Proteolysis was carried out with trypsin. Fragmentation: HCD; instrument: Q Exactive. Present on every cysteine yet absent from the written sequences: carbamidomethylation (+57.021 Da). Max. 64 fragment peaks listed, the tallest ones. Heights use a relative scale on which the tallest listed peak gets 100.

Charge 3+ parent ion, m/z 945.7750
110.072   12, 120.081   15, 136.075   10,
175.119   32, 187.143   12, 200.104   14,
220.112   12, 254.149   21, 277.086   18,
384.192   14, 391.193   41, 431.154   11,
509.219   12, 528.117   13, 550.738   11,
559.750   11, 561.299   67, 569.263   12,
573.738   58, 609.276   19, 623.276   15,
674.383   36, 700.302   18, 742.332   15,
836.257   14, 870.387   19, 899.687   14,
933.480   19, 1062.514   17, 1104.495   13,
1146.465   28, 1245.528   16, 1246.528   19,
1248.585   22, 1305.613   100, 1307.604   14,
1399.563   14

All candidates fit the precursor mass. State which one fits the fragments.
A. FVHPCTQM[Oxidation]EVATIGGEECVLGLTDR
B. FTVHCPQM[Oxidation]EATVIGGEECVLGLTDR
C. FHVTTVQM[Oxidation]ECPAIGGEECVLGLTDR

Candidate A, FVHPCTQM[Oxidation]EVATIGGEECVLGLTDR.

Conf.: 0.99
Marked peaks:
Imm-H	110.07
Imm-F	120.08
y1	175.12
int(M[Oxidation]E)	277.09
y3	391.19
b8++	509.22
y5	561.30
b9++	573.74
b10++	623.28
y6	674.38
b12-H2O++	700.30
b6	742.33
b7	870.39
y8	933.48
y9	1062.51
b9	1146.47
b10	1245.53
b10 iso1	1246.53
y11	1248.59
y12	1305.61